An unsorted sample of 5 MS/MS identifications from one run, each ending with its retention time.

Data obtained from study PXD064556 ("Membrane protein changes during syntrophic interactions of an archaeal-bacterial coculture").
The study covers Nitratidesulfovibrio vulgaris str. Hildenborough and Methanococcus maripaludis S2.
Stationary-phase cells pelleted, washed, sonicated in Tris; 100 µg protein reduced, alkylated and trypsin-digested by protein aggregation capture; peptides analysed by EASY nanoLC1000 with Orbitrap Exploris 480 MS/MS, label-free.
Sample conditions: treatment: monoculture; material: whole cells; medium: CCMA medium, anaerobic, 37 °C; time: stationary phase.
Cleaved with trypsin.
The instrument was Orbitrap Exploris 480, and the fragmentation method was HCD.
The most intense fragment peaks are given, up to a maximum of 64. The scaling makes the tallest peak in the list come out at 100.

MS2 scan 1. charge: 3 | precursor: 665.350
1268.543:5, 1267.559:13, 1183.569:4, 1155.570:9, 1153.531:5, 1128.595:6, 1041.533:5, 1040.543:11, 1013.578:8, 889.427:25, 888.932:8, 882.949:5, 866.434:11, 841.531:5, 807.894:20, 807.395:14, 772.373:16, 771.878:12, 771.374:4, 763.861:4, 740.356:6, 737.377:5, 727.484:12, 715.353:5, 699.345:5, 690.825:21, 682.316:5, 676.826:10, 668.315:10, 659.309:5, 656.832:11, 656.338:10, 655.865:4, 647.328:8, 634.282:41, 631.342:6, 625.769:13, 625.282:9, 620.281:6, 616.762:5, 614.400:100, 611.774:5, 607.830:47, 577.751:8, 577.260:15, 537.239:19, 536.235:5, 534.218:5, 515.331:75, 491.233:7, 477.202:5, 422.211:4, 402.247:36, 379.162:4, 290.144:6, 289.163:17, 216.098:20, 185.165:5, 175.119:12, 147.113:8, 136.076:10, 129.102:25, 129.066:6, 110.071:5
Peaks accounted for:
175.119 → y1 +R
289.163 → y3 +GG
402.247 → y4 +I
515.331 → y5 +I
614.400 → y6 +V
727.484 → y7 +I
841.531 → y8 +N
1013.578 → y10 +GD
1128.595 → y11 +N[Deamidated]
866.434 → b8
491.233 → b9^2 +N[Deamidated]
577.260 → b11^2 +GD
1267.559 → b12 +N
634.282 → b12^2
690.825 → b13^2 +I
740.356 → b14^2 +V
656.338 → y13-NH3^2
625.282 → b12-H2O^2
625.769 → b12-NH3^2
682.316 → b13-NH3^2
110.071 → immonium H
Hits: {"LSHEKAAEN[Deamidated]GDNIVIIGGR": "98%"}
Elution time: 18.3 minutes

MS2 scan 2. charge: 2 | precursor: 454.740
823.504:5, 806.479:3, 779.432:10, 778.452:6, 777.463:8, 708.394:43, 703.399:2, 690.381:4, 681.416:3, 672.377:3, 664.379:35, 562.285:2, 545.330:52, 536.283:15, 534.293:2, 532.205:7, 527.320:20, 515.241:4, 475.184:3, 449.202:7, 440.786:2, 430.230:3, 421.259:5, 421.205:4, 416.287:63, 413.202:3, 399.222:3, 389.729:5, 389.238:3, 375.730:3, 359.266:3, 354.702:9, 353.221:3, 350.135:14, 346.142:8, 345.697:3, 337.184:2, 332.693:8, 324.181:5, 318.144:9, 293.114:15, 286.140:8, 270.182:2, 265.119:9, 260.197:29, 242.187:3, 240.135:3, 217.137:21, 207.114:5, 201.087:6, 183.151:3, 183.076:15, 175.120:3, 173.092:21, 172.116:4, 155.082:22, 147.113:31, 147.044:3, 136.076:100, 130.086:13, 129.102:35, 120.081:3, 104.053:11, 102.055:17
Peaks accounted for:
147.113 → y1 +K
260.197 → y2 +I
359.266 → y3 +V
416.287 → y4 +G
545.330 → y5 +E
708.394 → y6 +Y
354.702 → y6^2
779.432 → y7 +A
201.087 → b2 +EA
129.102 → y1-H2O
130.086 → y1-NH3
242.187 → y2-H2O
527.320 → y5-H2O
690.381 → y6-H2O
345.697 → y6-H2O^2
183.076 → b2-H2O
346.142 → b3-H2O
475.184 → b4-H2O
532.205 → b5-H2O
102.055 → a1
173.092 → a2
265.119 → internal YE-CO
270.182 → internal GVI
286.140 → internal EGV
293.114 → internal YE
350.135 → internal YEG
399.222 → internal EGVI
449.202 → internal YEGV
136.076 → immonium Y
Hits: {"EAYEGVIK": "99%"}
Elution time: 16.3 minutes

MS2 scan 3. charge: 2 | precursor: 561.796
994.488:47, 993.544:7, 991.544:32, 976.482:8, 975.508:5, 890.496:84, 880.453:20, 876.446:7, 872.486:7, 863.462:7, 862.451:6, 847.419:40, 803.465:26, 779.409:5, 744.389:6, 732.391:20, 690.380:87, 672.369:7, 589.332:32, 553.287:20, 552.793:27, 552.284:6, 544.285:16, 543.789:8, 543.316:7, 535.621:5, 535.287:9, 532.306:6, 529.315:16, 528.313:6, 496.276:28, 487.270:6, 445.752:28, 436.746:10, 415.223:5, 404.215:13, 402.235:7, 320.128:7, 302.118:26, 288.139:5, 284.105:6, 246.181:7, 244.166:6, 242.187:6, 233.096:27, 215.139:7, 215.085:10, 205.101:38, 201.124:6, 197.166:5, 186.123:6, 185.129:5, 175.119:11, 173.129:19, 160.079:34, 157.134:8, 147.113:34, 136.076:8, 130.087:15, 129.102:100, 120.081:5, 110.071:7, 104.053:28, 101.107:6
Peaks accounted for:
147.113 → y1 +K
404.215 → y4 +GAE
532.306 → y5 +K
589.332 → y6 +G
690.380 → y7 +T
803.465 → y8 +I
402.235 → y8^2
890.496 → y9 +S
445.752 → y9^2
991.544 → y10 +T
496.276 → y10^2
233.096 → b2 +MT
320.128 → b3 +S
976.482 → b10
129.102 → y1-H2O
130.087 → y1-NH3
672.369 → y7-H2O
872.486 → y9-H2O
436.746 → y9-H2O^2
487.270 → y10-H2O^2
215.085 → b2-H2O
302.118 → b3-H2O
205.101 → a2
552.793 → parent-H2O^2
553.287 → parent-NH3^2
173.129 → internal SI-CO
186.123 → internal GK
201.124 → internal SI
215.139 → internal IT
101.107 → immonium K
104.053 → immonium M
Hits: {"MTSITGKGAEK": "99%"}
Elution time: 14.5 minutes

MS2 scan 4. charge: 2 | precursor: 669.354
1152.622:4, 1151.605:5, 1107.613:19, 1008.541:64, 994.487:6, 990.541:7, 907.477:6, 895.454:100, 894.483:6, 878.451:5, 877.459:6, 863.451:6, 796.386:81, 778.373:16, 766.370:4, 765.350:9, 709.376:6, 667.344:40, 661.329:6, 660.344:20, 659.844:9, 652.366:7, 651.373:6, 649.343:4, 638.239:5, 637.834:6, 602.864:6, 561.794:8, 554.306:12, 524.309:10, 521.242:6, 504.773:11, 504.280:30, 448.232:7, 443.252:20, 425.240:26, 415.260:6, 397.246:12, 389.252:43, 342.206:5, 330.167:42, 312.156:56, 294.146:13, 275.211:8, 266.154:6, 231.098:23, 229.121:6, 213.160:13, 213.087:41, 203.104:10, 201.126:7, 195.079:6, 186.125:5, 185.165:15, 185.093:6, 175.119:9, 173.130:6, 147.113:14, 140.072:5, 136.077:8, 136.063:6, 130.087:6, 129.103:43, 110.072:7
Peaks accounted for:
147.113 → y1 +K
275.211 → y2 +K
389.252 → y3 +N
504.280 → y4 +N[Deamidated]
667.344 → y5 +Y
796.386 → y6 +E
895.454 → y7 +V
448.232 → y7^2
1008.541 → y8 +L
504.773 → y8^2
1107.613 → y9 +V
554.306 → y9^2
231.098 → b2 +ET
330.167 → b3 +V
443.252 → b4 +L
129.103 → y1-H2O
130.087 → y1-NH3
778.373 → y6-H2O
213.087 → b2-H2O
312.156 → b3-H2O
425.240 → b4-H2O
524.309 → b5-H2O
203.104 → a2
660.344 → parent-H2O^2
173.130 → internal TV-CO
185.165 → internal VL-CO
201.126 → internal TV
213.160 → internal VL
229.121 → internal VE
342.206 → internal LVE
136.077 → immonium Y
Hits: {"ETVLVEYN[Deamidated]NKK": "98%"}
Elution time: 15.6 minutes

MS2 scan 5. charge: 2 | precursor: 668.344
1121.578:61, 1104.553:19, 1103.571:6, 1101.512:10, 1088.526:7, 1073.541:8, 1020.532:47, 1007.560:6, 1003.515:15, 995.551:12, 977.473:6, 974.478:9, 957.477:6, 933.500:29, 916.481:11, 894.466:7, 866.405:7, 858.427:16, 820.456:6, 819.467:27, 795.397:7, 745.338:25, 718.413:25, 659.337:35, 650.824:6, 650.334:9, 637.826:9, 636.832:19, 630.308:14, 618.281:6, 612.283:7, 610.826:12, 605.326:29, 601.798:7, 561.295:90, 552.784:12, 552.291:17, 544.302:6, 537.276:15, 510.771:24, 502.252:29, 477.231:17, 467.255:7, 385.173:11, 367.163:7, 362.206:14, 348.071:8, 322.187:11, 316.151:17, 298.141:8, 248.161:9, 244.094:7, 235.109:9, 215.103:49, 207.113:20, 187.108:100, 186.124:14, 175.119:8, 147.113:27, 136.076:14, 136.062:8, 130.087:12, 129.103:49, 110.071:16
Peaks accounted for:
147.113 → y1 +K
248.161 → y2 +T
362.206 → y3 +N
477.231 → y4 +D
605.326 → y5 +K
718.413 → y6 +L
819.467 → y7 +T
933.500 → y8 +N
467.255 → y8^2
1020.532 → y9 +S
510.771 → y9^2
1121.578 → y10 +T
561.295 → y10^2
610.826 → y11^2 +V
215.103 → b2 +DV
316.151 → b3 +T
618.281 → b6 +SNT
974.478 → b9 +LKD
1088.526 → b10 +N
129.103 → y1-H2O
130.087 → y1-NH3
916.481 → y8-NH3
1003.515 → y9-NH3
502.252 → y9-NH3^2
1103.571 → y10-H2O
1104.553 → y10-NH3
552.291 → y10-H2O^2
552.784 → y10-NH3^2
298.141 → b3-H2O
385.173 → b4-H2O
187.108 → a2
659.337 → parent-H2O^2
Hits: {"DVTSNTLKDNTK": "99%"}
Elution time: 15.3 minutes